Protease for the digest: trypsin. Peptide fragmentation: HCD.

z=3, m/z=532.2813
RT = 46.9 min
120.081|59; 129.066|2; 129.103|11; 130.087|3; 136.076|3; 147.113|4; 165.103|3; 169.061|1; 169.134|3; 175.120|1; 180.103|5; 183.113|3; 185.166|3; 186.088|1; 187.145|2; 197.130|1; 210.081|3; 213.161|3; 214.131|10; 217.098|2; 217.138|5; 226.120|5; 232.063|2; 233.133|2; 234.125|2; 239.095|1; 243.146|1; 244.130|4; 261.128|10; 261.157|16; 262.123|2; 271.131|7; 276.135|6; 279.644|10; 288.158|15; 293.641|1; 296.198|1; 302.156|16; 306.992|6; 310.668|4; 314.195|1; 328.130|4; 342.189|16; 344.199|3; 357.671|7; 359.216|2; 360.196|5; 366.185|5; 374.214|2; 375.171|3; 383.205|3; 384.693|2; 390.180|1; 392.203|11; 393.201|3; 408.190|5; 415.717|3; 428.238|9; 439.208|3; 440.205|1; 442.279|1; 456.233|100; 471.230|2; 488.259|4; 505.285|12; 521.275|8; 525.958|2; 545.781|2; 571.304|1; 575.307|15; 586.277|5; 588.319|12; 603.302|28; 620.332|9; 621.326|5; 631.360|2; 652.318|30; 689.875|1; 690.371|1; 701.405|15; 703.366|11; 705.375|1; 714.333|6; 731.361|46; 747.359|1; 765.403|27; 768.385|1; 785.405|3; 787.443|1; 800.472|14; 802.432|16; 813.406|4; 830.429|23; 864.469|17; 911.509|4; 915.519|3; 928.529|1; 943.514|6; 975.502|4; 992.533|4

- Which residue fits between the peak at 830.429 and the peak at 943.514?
  The residue matching the gap of 113.085 is leucine or isoleucine (L/I), residue mass 113.084.

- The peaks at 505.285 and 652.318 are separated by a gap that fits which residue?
  Peak-to-peak difference 147.033; matches methionine (M) with oxidation, residue mass 147.035.

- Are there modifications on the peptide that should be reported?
  Reportable modification: yes; oxidation on M9.

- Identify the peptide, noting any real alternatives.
  1) RGQNFQVLM[+15.9949]IMNK (0.95)
2) RGQNFQVLMIM[+15.9949]NK (0.05)
The fragments leave the site open.

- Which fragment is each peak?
  immonium F = 120.081, y1-H2O = 129.103, y1-NH3 = 130.087, y1 = 147.113, int(VL-CO) = 185.166, int(GQ) = 186.088, int(VL) = 213.161, b2 = 214.131, int(LM[+15.9949]-CO) = 233.133, y2-H2O = 243.146, y2-NH3 = 244.130, int(LM[+15.9949]) = 261.128, y2 = 261.157, int(FQ) = 276.135, b5-NH3++ = 293.641, b5++ = 302.156, a3 = 314.195, b3 = 342.189, b6-NH3++ = 357.671, int(VLM[+15.9949]) = 360.196, b6++ = 366.185, int(LM[+15.9949]I) = 374.214, y3-NH3 = 375.171, y6++ = 383.205, int(QNF) = 390.180, b7++ = 415.717, a4 = 428.238, b4-NH3 = 439.208, b4 = 456.233, y4-NH3 = 488.259, y4 = 505.285, b9++ = 545.781, a5 = 575.307, b5-NH3 = 586.277, y5-CH4SO = 588.319, b5 = 603.302, y5 = 652.318, y6-CH4SO = 701.405, a6 = 703.366, b6-NH3 = 714.333, b6 = 731.361, y6 = 765.403, y7-CH4SO = 800.472, a7 = 802.432, b7-NH3 = 813.406, b7 = 830.429, y7 = 864.469, a8 = 915.519, y8-CH4SO = 928.529, b8 = 943.514, y8-NH3 = 975.502, y8 = 992.533

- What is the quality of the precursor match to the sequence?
  The expected m/z is 532.2779, making the error +6.3 ppm.